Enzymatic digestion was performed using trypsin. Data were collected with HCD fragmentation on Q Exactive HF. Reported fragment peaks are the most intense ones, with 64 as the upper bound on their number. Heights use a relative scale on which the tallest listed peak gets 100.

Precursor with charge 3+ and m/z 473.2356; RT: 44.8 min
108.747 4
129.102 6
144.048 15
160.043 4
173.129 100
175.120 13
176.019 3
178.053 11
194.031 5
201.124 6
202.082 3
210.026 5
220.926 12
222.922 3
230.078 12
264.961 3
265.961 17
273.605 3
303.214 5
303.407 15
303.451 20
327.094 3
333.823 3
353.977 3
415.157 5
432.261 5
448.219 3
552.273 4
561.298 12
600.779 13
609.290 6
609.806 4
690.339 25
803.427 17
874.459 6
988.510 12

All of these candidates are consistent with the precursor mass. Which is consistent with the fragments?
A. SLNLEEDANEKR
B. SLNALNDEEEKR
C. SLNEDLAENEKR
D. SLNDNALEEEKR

Candidate D, SLNDNALEEEKR. Totals of matched b and y ions: 6 for A, 8 for B, 6 for C and 11 for D.

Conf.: 0.99
Peak assignments: 173.13 = a2, 175.12 = y1, 201.12 = b2, 202.08 = internal-ND-CO, 230.08 = internal-ND, 303.21 = y2, 415.16 = internal-NDNA, 432.26 = y3, 552.27 = y9++, 561.30 = y4, 600.78 = y10-NH3++, 609.29 = y10++, 690.34 = y5, 803.43 = y6, 874.46 = y7, 988.51 = y8